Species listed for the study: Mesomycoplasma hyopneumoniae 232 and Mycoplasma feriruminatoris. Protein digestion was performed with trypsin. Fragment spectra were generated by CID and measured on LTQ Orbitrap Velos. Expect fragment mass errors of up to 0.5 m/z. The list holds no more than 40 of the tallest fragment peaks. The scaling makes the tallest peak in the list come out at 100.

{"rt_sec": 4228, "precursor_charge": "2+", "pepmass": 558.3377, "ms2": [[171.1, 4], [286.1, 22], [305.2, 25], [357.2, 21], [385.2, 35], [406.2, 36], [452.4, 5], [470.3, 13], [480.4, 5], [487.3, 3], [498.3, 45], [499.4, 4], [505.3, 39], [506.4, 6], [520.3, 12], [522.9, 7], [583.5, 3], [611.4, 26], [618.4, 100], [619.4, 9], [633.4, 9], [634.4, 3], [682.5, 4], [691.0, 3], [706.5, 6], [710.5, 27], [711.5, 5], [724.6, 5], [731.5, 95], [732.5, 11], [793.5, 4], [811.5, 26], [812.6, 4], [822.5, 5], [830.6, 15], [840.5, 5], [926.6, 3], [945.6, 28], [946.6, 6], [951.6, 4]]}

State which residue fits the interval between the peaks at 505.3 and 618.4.
Observed 113.1, residue mass 113.1, matched to leucine or isoleucine (L/I).

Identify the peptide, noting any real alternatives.
1. GLDVIIVTSAK	near certain, 99%

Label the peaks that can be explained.
* 618.4 = y6
* 731.5 = y7
* 498.3 = b5
* 505.3 = y5
* 406.2 = y4
* 385.2 = b4
* 945.6 = y9
* 710.5 = b7
* 611.4 = b6
* 811.5 = b8
* 305.2 = y3
* 286.1 = b3
* 357.2 = a4
* 830.6 = y8
* 470.3 = a5
* 732.5 = y7 iso1
* 619.4 = y6 iso1
* 506.4 = y5 iso1
* 946.6 = y9 iso1
* 480.4 = b5-H2O
* 711.5 = b7 iso1
* 171.1 = b2
* 793.5 = b8-H2O
* 682.5 = a7
* 951.6 = b10-H2O
* 499.4 = b5 iso1
* 487.3 = y5-H2O

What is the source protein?
Large ribosomal subunit protein uL5 (rplE, Q601K2, Mesomycoplasma hyopneumoniae), residues 151 to 161.

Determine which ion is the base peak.
The ion y6 gives the peak at m/z 618.4; it corresponds to the last 6 residues (IVTSAK), charge 1+.